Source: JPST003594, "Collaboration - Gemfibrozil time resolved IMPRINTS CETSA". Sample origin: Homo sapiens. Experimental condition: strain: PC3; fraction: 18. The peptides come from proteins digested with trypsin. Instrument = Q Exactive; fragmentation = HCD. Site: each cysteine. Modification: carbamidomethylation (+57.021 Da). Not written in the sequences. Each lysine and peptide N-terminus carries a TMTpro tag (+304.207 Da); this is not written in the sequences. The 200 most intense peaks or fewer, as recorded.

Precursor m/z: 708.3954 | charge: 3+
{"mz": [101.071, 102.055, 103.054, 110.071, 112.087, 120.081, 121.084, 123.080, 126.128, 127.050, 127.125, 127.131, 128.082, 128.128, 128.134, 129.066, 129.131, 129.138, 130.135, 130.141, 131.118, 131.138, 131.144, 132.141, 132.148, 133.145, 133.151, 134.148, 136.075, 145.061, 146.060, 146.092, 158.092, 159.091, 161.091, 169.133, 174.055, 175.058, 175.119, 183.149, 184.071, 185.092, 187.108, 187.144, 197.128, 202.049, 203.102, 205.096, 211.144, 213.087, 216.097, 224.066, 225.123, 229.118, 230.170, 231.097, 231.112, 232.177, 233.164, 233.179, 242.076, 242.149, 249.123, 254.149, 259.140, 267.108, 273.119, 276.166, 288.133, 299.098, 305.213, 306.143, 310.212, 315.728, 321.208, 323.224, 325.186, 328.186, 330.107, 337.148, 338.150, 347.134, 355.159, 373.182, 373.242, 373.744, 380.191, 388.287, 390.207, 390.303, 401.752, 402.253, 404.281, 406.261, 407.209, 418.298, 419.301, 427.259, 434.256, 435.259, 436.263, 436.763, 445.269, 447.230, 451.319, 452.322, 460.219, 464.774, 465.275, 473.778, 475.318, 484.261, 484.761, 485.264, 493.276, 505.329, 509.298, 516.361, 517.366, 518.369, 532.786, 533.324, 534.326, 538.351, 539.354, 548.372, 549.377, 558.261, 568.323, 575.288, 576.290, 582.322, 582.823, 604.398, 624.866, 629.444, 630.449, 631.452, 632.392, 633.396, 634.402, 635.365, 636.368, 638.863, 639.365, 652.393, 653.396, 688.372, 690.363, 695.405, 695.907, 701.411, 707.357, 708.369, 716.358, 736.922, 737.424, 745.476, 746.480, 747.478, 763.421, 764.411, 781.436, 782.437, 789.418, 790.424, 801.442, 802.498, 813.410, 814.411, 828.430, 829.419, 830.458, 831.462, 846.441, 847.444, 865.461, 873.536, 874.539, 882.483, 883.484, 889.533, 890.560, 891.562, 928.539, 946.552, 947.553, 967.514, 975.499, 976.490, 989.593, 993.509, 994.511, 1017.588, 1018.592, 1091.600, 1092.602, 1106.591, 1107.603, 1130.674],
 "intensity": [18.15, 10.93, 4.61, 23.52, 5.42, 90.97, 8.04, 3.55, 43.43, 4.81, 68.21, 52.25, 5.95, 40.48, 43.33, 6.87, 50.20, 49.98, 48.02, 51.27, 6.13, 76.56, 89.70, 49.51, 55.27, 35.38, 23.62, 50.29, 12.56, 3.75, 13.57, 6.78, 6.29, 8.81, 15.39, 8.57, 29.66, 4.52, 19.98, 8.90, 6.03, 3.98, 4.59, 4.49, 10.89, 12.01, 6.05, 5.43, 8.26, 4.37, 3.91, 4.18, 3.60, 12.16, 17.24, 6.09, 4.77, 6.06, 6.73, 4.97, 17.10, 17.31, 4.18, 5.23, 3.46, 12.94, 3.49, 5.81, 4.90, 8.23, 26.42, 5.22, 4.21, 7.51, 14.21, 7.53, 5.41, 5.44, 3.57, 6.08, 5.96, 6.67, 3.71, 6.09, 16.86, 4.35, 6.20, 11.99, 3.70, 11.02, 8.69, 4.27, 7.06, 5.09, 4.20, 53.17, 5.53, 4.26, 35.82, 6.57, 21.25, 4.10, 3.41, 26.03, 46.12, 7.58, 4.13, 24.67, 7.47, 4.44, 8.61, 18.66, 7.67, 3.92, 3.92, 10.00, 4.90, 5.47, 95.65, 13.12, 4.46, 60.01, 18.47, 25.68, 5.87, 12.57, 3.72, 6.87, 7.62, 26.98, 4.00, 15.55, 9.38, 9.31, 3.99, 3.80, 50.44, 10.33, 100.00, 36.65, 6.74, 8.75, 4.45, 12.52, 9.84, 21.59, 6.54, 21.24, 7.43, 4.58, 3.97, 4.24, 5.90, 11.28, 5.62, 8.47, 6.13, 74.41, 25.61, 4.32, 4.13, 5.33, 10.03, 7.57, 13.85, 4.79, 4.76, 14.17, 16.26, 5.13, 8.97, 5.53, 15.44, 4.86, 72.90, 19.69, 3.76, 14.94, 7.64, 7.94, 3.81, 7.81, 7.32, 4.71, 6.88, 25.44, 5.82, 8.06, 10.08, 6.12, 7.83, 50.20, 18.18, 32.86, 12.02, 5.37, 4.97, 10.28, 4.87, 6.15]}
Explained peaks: [(175.119, "y1"), (276.166, "y2"), (390.207, "y3"), (447.230, "y4"), (575.288, "y5"), (688.372, "y6"), (789.418, "y7"), (846.441, "y8"), (993.509, "y9"), (1106.591, "y10"), (418.298, "b1"), (517.366, "b2"), (630.449, "b3"), (745.476, "b4"), (802.498, "b5"), (889.533, "b6"), (946.552, "b7"), (1017.588, "b8"), (1130.674, "b9"), (158.092, "y1-NH3"), (259.140, "y2-NH3"), (373.182, "y3-NH3"), (558.261, "y5-NH3"), (828.430, "y8-H2O"), (829.419, "y8-NH3"), (975.499, "y9-H2O"), (976.490, "y9-NH3"), (928.539, "b7-H2O"), (390.303, "a1"), (989.593, "a8"), (127.050, "int GS-H2O"), (129.066, "int GA"), (145.061, "int GS"), (205.096, "int FG"), (216.097, "int NT"), (229.118, "int ID"), (242.149, "int LQ"), (273.119, "int GNT"), (288.133, "int FGT-H2O"), (306.143, "int FGT"), (328.186, "int VID"), (101.071, "imm. Q"), (112.087, "imm. R-NH3"), (120.081, "imm. F"), (305.213, "cleaved tag"), (126.128, "tag reporter"), (127.125, "tag reporter"), (127.131, "tag reporter"), (128.128, "tag reporter"), (128.134, "tag reporter"), (129.131, "tag reporter"), (129.138, "tag reporter"), (130.135, "tag reporter"), (130.141, "tag reporter"), (131.138, "tag reporter"), (131.144, "tag reporter"), (132.141, "tag reporter"), (132.148, "tag reporter"), (133.145, "tag reporter"), (133.151, "tag reporter"), (134.148, "tag reporter"), (121.084, "imm. F isotope"), (419.301, "b1 isotope"), (518.369, "b2 isotope"), (576.290, "y5 isotope"), (631.452, "b3 isotope"), (746.480, "b4 isotope"), (747.478, "b4 2nd isotope"), (790.424, "y7 isotope"), (847.444, "y8 isotope"), (947.553, "b7 isotope"), (994.511, "y9 isotope"), (1018.592, "b8 isotope"), (1107.603, "y10 isotope")]
First choice: IVIDGSGALFGTLQGNTR
Reliability: very high, 99%
Modified residues: only the fixed ones
Formula: C87[13C]7H156N24[15N]2O29
Calculated monoisotopic mass: 2122.1707 Da
Source protein: Eukaryotic peptide chain release factor subunit 1 (ETF1, P62495)
Protein positions: 149-166
Organism: Homo sapiens
Termini: one end was not made by the enzyme